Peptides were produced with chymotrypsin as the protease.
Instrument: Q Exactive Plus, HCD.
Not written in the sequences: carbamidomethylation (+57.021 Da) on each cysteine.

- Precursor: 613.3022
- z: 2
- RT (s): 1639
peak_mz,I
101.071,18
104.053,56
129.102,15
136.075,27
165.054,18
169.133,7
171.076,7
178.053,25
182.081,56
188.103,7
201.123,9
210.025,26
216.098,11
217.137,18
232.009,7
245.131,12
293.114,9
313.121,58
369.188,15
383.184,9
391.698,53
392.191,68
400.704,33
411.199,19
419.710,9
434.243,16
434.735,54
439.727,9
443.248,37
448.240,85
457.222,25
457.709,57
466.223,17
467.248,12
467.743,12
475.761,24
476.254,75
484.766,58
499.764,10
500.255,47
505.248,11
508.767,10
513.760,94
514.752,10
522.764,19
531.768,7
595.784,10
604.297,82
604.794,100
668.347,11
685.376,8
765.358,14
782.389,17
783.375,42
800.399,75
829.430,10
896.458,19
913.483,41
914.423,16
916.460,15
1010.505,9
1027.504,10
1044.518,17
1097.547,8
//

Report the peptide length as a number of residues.
It has 11 residues.

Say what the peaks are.
y1 +Y = 182.081, y2 +M = 313.121, y9 = 1010.505, y10 +S = 1097.547, b2 +QS = 216.098, b7 = 685.376, b8 +D = 800.399, b8(2+) = 400.704, b9 +I = 913.483, b10 +M = 1044.518, b10(2+) = 522.764, b7-17 = 668.347, b8-18 = 782.389, b8-17 = 783.375, b8-18(2+) = 391.698, b8-17(2+) = 392.191, b9-17 = 896.458, b9-18(2+) = 448.240, b10-17 = 1027.504, b10-18(2+) = 513.760, a1 = 101.071, a2 = 188.103, p-18(2+) = 604.297, p-17(2+) = 604.794, internal IM-28 = 217.137, internal IM = 245.131, immonium M = 104.053, immonium Y = 136.075

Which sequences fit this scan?
QSGRKGADIMY (prob. 99%)

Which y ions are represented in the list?
y1, y2, y9 and y10.

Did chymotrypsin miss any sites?
None were missed.

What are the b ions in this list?
b2, b7, b8, b9 and b10.

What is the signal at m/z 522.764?
m/z 522.764 is identified as b10(2+), representing the first 10 residues (QSGRKGADIM), charge 2+.